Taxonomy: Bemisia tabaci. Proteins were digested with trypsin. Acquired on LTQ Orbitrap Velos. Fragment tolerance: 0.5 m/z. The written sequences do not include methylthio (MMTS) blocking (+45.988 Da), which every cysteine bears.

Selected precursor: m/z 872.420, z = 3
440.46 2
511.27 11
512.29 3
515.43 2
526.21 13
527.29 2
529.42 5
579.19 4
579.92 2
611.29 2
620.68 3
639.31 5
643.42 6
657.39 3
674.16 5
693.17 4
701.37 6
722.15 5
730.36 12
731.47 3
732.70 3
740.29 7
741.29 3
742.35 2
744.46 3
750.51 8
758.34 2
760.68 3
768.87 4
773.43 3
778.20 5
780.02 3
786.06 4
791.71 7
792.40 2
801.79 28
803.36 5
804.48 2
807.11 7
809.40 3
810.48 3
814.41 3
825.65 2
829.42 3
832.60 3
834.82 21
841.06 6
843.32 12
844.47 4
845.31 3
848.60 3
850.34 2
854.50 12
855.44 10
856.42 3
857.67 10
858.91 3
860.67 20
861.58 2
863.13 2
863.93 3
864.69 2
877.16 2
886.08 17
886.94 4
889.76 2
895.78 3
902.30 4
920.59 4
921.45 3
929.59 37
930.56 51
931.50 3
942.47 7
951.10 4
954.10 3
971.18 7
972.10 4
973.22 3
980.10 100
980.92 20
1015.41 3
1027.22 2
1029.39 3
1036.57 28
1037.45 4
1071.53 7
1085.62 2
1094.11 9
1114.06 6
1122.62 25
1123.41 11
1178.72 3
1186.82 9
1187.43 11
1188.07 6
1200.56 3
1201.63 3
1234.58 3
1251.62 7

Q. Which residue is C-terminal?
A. R, arginine.

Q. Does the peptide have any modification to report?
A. No, there is none to report.

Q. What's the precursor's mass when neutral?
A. Neutral mass: 2614.238 Da; formula: (m/z − 1.00728) × 3.

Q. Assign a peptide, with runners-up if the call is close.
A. ELEGDITSGTIDNLKEGTQYEFR
P(correct): 0.99

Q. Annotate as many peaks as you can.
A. b5-H2O (526.21), b5-H2O M+1 (527.29), b6 (657.39), y12^2+ (750.51), b7 (758.34), y6 (843.32), y6 M+1 (844.47), y14^2+ (857.67), y15^2+ (886.08), y16^2+ (929.59), y17^2+ (980.10), y8 (1029.39), y18^2+ (1036.57), y19^2+ (1094.11), y20^2+ (1122.62), y21^2+ (1187.43)

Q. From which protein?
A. non-specific serine/threonine protein kinase (BEMITA_LOCUS13833, A0A9P0AP93), residues 1964 to 1986.